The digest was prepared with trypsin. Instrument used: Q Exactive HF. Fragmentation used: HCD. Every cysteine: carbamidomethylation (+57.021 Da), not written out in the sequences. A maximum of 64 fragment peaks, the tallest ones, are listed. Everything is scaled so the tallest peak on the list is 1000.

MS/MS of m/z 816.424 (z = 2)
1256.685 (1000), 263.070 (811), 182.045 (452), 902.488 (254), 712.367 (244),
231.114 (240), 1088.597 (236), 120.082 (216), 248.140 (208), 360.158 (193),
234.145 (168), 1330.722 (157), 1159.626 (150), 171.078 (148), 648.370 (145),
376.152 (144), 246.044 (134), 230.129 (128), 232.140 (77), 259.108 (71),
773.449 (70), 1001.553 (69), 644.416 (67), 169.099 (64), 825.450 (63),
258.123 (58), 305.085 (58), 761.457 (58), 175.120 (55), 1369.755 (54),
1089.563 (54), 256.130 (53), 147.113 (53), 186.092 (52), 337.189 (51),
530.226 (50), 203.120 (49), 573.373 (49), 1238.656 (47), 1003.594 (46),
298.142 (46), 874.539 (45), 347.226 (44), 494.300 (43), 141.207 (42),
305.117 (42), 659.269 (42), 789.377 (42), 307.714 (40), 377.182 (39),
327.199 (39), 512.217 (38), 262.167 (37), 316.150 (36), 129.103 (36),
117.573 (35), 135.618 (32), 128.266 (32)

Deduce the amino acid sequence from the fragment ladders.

The uncharged mass of the precursor at m/z 816.424 (2+) is 1630.833 Da.

y ions read from the C-terminal end; the starting point is water plus a proton (19.018):
y1 175.120: +156.102 = R
y? 573.373: +398.253 = an unread stretch
y? 644.416: +71.043 = A
y? 773.449: +129.033 = E
y? 902.488: +129.039 = E
y? 1001.553: +99.065 = V
y? 1088.597: +87.044 = S
y? 1159.626: +71.029 = A
y? 1256.685: +97.059 = P
y? 1369.755: +113.070 = L/I
From the end of the y ladder to the whole peptide (MH+): 262.09 = a gap (could be D + F, or M + M, in either order)

In the b series, reading runs from the N-terminus and begins at a proton (1.007):
b2 263.070: +262.063 = a gap (could be D + M(+15.99), or M + M, in either order)
b3 376.152: +113.082 = L/I

Putting the steps together: <gap 262.063>LPASVEEA<gap 398.253>R. This is not a full sequence. L is written for L/I.

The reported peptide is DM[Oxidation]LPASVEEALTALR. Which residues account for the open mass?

Gap 262.063 -> DM[Oxidation] (262.062)
Gap 398.253 -> LTAL (398.253)
The whole peptide comes to 1630.824 Da, against 1630.833 measured.

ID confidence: confident, 99%
Interpreted peaks: 175.120 is y1; 573.373 is y5; 644.416 is y6; 773.449 is y7; 902.488 is y8; 1001.553 is y9; 1088.597 is y10; 1159.626 is y11; 1256.685 is y12; 1369.755 is y13; 263.070 is b2; 376.152 is b3; 1238.656 is y12-H2O; 169.099 is int(PA); 256.130 is int(PAS); 316.150 is int(SVE)